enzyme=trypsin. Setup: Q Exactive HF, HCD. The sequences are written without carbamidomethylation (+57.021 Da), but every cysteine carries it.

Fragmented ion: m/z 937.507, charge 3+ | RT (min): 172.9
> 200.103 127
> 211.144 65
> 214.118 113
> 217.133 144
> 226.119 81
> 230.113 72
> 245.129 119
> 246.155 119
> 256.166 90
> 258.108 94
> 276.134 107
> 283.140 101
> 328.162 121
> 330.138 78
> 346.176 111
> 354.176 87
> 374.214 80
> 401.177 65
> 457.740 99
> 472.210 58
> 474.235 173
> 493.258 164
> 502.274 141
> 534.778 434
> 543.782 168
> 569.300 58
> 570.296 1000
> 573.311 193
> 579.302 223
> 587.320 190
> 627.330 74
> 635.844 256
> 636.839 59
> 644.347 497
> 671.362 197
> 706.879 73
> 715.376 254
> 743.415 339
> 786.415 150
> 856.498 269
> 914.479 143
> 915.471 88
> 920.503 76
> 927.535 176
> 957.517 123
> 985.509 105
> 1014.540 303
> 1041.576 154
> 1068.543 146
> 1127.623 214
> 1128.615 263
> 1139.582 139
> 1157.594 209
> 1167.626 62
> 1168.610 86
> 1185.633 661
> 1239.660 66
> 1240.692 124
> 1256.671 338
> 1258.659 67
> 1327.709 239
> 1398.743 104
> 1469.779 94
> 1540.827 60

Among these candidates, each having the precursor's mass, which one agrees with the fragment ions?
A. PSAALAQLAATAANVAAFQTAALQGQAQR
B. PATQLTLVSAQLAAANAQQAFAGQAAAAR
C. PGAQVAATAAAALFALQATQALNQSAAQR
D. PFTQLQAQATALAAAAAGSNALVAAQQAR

D, i.e. PFTQLQAQATALAAAAAGSNALVAAQQAR. For the b and y ions, the match counts are 2 for A, 4 for B, 6 for C and 25 for D.

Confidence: 99%
Assignments:
- 246.155: y2
- 374.214: y3
- 502.274: y4
- 573.311: y5
- 644.347: y6
- 743.415: y7
- 856.498: y8
- 927.535: y9
- 1041.576: y10
- 1128.615: y11
- 1185.633: y12
- 1256.671: y13
- 1327.709: y14
- 1398.743: y15
- 1469.779: y16
- 1540.827: y17
- 245.129: b2
- 346.176: b3
- 474.235: b4
- 587.320: b5
- 715.376: b6
- 786.415: b7
- 914.479: b8
- 985.509: b9
- 1157.594: b11
- 1167.626: y12-H2O
- 1168.610: y12-NH3
- 328.162: b3-H2O
- 570.296: b5-NH3
- 1068.543: b10-H2O
- 1139.582: b11-H2O
- 217.133: a2
- 957.517: a9
- 200.103: int QA
- 214.118: int AAA
- 230.113: int TQ
- 256.166: int ALA
- 330.138: int AGSN